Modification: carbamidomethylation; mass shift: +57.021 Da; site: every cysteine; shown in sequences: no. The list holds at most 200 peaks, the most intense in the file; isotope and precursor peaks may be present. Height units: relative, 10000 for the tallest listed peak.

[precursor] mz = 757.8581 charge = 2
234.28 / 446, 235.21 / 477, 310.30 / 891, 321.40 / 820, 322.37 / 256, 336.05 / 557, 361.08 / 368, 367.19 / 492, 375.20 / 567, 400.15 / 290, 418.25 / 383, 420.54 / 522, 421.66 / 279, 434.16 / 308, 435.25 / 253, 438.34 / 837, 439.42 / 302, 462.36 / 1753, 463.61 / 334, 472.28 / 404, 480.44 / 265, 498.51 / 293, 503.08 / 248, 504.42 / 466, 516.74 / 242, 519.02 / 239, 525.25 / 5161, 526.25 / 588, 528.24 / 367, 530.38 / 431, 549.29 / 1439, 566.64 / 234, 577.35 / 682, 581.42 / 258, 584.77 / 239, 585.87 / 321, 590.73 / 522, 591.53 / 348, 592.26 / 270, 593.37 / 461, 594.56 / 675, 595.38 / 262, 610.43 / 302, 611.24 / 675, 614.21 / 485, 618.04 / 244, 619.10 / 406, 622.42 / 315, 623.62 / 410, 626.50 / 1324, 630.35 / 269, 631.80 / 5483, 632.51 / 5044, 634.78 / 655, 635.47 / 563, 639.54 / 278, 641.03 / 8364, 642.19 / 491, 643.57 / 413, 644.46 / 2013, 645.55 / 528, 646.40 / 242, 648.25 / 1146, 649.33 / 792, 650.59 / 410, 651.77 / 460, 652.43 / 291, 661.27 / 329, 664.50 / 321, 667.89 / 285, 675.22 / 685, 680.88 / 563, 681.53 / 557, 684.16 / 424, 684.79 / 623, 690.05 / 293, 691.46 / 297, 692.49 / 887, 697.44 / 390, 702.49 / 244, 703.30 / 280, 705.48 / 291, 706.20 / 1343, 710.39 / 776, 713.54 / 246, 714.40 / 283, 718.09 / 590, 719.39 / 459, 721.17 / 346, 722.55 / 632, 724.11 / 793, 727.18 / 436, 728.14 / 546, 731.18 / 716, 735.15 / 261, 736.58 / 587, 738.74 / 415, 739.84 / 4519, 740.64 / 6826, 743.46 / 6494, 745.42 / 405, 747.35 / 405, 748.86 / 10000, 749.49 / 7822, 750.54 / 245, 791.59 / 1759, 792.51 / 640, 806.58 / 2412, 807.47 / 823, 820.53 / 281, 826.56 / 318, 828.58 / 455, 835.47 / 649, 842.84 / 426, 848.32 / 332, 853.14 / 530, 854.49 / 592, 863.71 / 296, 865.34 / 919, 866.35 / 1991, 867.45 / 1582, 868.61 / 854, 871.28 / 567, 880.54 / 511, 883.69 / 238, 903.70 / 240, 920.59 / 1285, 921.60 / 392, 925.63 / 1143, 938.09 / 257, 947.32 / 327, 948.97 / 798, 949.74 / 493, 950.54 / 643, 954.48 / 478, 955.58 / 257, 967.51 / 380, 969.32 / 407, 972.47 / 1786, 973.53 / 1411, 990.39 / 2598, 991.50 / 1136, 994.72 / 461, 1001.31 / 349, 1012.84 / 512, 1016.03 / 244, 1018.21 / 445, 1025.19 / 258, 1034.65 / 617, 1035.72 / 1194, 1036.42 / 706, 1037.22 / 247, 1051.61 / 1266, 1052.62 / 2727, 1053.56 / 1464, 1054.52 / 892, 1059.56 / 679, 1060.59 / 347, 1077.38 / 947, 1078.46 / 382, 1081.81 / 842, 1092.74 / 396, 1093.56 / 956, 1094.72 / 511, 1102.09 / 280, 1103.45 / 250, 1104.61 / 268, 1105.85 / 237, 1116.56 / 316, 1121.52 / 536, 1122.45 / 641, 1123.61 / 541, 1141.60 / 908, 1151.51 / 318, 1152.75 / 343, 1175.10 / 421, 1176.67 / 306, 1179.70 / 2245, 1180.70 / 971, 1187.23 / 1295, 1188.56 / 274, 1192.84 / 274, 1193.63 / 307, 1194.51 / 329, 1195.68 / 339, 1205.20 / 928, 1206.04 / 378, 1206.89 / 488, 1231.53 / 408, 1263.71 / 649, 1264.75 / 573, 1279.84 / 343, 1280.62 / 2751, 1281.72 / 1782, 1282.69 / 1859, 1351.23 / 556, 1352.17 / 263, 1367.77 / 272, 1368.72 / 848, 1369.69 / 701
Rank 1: AYTGSDEFLSQYK[Label:13C(6)]
Posterior probability: 0.99
Chemical formula: C62[13C]6H97N15O24 | Calculated monoisotopic mass: 1513.7032 Da | Error: -1.0 ppm | Cleavages seen: 6 of 12 | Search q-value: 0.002 | Precursor neutral mass: 1513.702 Da | Order not fixed by the main ion series: A1-Y2, G4-S5, L9-K13
Annotated peaks: {"235.21": "b2", "462.36": "b5-H2O", "577.35": "b6-H2O", "626.50": "y5-H2O", "641.03": "y11++", "644.46": "y5", "645.55": "y5 M+1", "748.86": "precursor-H2O++", "791.59": "y6", "792.51": "y6 M+1", "920.59": "y7", "921.60": "y7 M+1", "1035.72": "y8", "1179.70": "y10", "1180.70": "y10 M+1", "1280.62": "y11", "1281.72": "y11 M+1"}

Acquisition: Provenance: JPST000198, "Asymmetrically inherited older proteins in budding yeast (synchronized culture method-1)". Biological source: Saccharomyces cerevisiae. Experimental condition: material: mother cells; treatment: alpha-factor synchronization; time: one cell cycle after G1 release; fraction: fraction 3. The protease used was trypsin. Instrument for these spectra: LTQ Orbitrap. The fragment scans are low resolution (about ±0.5 m/z).